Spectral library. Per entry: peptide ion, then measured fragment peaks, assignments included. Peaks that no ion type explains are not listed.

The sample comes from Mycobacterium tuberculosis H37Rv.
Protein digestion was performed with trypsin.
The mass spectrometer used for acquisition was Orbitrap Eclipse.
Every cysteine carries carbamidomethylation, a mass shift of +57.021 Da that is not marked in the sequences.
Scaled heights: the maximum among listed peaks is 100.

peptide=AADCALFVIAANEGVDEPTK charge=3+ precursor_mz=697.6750
> 1130.53	64 "y11"
> 1113.52	31 "y11-NH3"
> 1059.50	53 "y10"
> 988.46	75 "y9"
> 971.45	19 "y9-NH3"
> 874.42	26 "y8"
> 848.40	74 "b8"
> 749.33	59 "b7"
> 745.38	100 "y7"
> 688.35	21 "y6"
> 602.26	27 "b6"
> 589.28	29 "y5"
> 456.25	36 "y4-H2O"
> 345.21	65 "y3"
> 147.11	24 "y1"
> 129.10	29 "y1-H2O"
> 120.08	50 "immonium F"
Assignment confidence: very high, 99%

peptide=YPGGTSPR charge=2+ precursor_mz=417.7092
> 671.35	25 "y7"
> 654.33	2 "y7-NH3"
> 574.29	100 "y6"
> 557.27	3 "y6-NH3"
> 556.29	2 "y6-H2O"
> 517.27	23 "y5"
> 460.25	5 "y4"
> 359.20	5 "y3"
> 342.18	2 "y3-NH3"
> 336.18	58 "y7++"
> 327.17	2 "y7-H2O++"
> 272.17	4 "y2"
> 261.12	2 "b2"
> 255.15	8 "y2-NH3"
> 233.13	6 "a2"
> 212.10	3 "internal PGG"
> 175.12	10 "y1"
> 159.08	10 "internal GT"
> 158.09	2 "y1-NH3"
> 155.08	6 "internal PG"
> 141.07	3 "internal GT-H2O"
> 136.08	34 "immonium Y"
> 131.08	12 "internal GT-CO"
> 127.09	4 "internal PG-CO"
Assignment confidence: very high, 99%

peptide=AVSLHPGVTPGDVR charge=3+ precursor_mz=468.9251
> 897.48	89 "y9"
> 800.43	14 "y8"
> 543.29	43 "y5"
> 517.78	9 "y10++"
> 449.24	8 "y9++"
> 446.23	9 "y4"
> 338.18	44 "internal SLH"
> 320.17	29 "internal SLH-H2O"
> 274.19	100 "y2"
> 272.15	20 "y5++"
> 175.12	38 "y1"
> 171.11	14 "b2"
> 143.12	70 "a2"
> 110.07	61 "immonium H"
Assignment confidence: very high, 99%

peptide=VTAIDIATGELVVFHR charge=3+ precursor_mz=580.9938
> 1356.71	23 "y12"
> 1241.70	22 "y11"
> 1128.62	78 "y10"
> 1057.58	100 "y9"
> 956.53	88 "y8"
> 899.50	22 "y7"
> 770.47	50 "y6"
> 735.42	20 "y13++"
> 678.87	33 "y12++"
> 657.38	72 "y5"
> 564.81	28 "y10++"
> 558.32	87 "y4"
> 459.25	56 "y3"
> 401.20	40 "internal TAID"
> 300.16	70 "internal AID"
> 288.12	20 "internal TGE"
> 254.15	60 "b3-H2O"
> 229.12	31 "internal ID"
> 201.12	86 "b2"
> 185.13	24 "internal AI"
> 183.11	49 "b2-H2O"
> 175.12	72 "y1"
> 173.13	69 "a2"
> 157.13	35 "internal AI-CO"
> 120.08	58 "immonium F"
> 110.07	19 "immonium H"
Assignment confidence: very high, 99%